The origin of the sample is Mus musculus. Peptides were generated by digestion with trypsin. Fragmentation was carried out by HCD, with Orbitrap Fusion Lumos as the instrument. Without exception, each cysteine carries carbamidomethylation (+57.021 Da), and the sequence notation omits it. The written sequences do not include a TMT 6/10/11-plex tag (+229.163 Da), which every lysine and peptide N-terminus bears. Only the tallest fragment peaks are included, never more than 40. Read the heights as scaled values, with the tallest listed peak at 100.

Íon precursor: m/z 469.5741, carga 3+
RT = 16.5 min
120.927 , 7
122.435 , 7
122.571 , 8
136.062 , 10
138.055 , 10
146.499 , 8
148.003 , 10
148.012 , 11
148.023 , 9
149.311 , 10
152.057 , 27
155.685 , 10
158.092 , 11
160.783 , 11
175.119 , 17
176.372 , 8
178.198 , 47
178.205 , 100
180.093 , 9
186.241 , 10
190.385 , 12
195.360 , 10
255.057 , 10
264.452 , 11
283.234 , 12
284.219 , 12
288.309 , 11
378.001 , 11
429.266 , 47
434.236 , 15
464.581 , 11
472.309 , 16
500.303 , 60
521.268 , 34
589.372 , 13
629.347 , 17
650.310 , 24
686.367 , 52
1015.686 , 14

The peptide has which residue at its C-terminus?
R (arginine).

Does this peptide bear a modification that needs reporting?
No.

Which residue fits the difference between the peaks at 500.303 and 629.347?
Gap 129.044: glutamate (E), residue mass 129.043.

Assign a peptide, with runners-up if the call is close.
AAGAEGAESTASR
How sure: secure

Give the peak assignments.
158.092	y1-NH3
175.119	y1
429.266	b3
434.236	y4
472.309	a4
500.303	b4
521.268	y5
629.347	b5
650.310	y6
686.367	b6

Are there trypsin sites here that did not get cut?
No.

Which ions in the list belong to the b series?
b3, b4, b5 and b6.

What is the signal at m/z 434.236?
m/z 434.236 is assigned as y4, that is, the last 4 residues (TASR), charge 1+.

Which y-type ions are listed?
y1, y4, y5 and y6.